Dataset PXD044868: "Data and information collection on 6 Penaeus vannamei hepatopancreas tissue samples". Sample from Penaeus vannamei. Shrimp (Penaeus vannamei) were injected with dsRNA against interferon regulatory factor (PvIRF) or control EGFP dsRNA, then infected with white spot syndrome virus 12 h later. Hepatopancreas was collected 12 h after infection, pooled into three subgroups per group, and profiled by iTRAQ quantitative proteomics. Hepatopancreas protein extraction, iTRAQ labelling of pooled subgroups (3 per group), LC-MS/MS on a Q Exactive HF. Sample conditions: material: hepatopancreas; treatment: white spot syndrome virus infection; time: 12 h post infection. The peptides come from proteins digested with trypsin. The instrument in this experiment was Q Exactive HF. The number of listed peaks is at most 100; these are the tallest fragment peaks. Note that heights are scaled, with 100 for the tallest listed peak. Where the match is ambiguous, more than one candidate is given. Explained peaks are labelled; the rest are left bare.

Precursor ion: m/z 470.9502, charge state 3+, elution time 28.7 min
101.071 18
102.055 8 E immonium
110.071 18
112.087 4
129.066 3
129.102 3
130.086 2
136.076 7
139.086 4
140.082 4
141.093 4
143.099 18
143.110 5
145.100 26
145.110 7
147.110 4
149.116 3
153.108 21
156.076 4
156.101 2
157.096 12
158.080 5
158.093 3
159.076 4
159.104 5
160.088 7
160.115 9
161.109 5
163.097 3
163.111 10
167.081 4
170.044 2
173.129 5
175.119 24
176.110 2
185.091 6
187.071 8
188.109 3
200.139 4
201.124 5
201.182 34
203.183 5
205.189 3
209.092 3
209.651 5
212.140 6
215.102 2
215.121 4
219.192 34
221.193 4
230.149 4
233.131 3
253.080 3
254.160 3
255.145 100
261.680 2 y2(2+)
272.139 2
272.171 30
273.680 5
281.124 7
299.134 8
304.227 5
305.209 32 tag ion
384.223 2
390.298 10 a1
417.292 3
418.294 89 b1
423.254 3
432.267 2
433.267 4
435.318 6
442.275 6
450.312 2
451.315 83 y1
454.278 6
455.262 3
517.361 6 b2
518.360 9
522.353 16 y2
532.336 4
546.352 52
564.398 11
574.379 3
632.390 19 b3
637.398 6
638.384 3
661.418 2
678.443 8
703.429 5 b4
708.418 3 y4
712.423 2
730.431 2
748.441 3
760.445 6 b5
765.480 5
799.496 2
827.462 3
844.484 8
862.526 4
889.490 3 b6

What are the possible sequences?
1. (+304.21)-IVDAGEAK(+304.21) (prob. 99%)
Likely also present: (+304.21)-LQPSNIK(+304.21)/3 at m/z 469.96, with 546.352 (b2), 564.398 (y2), 678.443 (y3), 730.431 (b4), 844.484 (b5), 862.526 (y5)